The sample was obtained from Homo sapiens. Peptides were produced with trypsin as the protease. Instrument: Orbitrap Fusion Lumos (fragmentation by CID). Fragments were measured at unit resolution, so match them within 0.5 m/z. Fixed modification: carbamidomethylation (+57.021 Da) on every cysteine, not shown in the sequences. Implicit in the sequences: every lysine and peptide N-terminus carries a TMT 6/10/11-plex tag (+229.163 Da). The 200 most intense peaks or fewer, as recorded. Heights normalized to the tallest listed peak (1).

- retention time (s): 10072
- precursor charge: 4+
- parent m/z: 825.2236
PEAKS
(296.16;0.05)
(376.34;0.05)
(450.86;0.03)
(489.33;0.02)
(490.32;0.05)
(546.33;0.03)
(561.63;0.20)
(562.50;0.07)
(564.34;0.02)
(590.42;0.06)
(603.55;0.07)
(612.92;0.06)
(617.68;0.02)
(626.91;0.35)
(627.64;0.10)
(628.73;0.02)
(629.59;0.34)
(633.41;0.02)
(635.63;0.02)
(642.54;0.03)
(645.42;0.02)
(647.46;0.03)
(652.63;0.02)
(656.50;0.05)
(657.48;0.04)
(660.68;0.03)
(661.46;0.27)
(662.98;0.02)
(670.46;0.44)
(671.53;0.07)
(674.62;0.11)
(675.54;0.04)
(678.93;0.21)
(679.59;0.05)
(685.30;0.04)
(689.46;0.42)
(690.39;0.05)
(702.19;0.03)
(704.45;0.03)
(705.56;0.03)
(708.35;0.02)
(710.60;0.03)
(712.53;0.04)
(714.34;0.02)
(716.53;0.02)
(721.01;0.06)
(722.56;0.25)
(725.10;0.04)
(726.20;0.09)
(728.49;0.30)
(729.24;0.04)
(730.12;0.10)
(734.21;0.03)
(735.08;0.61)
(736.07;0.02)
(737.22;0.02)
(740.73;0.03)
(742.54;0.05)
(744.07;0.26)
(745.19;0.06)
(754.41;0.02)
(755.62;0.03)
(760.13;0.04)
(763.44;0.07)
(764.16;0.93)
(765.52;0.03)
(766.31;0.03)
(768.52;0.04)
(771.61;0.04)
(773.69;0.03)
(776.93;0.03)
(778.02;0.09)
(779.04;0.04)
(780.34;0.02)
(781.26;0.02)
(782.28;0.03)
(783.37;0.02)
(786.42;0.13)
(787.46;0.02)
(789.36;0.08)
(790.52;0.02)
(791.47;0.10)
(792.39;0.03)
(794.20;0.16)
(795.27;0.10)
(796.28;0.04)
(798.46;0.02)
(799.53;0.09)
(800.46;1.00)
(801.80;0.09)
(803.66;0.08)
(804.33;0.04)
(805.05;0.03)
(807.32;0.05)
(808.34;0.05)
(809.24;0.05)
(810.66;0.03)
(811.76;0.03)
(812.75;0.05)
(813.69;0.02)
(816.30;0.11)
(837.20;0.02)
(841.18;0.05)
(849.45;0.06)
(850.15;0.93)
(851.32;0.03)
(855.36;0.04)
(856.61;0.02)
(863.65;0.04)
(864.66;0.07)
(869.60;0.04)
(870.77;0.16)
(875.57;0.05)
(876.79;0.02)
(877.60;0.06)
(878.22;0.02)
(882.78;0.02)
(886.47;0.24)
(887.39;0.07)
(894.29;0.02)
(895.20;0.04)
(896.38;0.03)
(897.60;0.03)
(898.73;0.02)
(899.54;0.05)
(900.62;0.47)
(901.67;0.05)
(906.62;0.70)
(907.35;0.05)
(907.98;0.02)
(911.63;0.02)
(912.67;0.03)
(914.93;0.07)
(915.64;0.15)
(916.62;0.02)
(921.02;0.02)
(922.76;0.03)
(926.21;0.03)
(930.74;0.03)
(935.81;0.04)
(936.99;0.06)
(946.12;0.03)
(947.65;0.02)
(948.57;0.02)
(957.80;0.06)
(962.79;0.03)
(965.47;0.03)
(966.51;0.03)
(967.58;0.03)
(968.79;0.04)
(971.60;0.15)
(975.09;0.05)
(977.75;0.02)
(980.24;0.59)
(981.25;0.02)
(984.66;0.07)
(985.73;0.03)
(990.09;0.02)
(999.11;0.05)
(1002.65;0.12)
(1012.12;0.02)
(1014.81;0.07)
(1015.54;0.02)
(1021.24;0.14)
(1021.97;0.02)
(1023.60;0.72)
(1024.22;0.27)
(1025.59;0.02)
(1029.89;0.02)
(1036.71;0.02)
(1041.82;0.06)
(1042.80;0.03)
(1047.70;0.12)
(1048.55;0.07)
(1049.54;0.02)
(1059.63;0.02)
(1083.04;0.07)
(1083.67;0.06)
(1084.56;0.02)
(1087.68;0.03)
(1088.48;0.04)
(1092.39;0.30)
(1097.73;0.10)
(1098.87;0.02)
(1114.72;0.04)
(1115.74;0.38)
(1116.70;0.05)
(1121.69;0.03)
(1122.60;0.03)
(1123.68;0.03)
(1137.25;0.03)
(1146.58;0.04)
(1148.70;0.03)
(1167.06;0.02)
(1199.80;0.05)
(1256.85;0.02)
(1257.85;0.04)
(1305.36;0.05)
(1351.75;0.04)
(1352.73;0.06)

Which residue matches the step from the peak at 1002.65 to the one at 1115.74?
The match is leucine or isoleucine (L/I): gap 113.09, residue mass 113.08.

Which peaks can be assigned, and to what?
- 376.34: y1
- 603.55: y3
- 674.62: y4
- 803.66: y5
- 900.62: y6
- 1257.85: y7
- 629.59: y7²⁺
- 678.93: y8²⁺
- 764.16: y10²⁺
- 850.15: y12²⁺
- 906.62: y13²⁺
- 980.24: y14²⁺
- 1023.60: y15²⁺
- 1092.39: y16²⁺
- 870.77: y20³⁺
- 489.33: b3
- 590.42: b4
- 689.46: b5
- 786.42: b6
- 915.64: b7
- 1002.65: b8
- 1115.74: b9
- 626.91: b10²⁺
- 670.46: b11²⁺
- 744.07: b12²⁺
- 886.47: b15²⁺
- 1021.24: b18²⁺
- 1097.73: b9-H2O
- 735.08: b12-H2O²⁺
- 791.47: b13-H2O²⁺
- 661.46: a5 or b11-H2O²⁺
- 800.46: b13²⁺ or b19³⁺
- 675.54: y4 M+1
- 690.39: b5 M+1
- 787.46: b6 M+1
- 901.67: y6 M+1
- 916.62: b7 M+1
- 1098.87: b9-H2O M+1
- 1116.70: b9 M+1

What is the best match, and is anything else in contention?
TGTTVPESIHSFIGDGLVKPEALNK [99%]

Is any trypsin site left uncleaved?
No, none.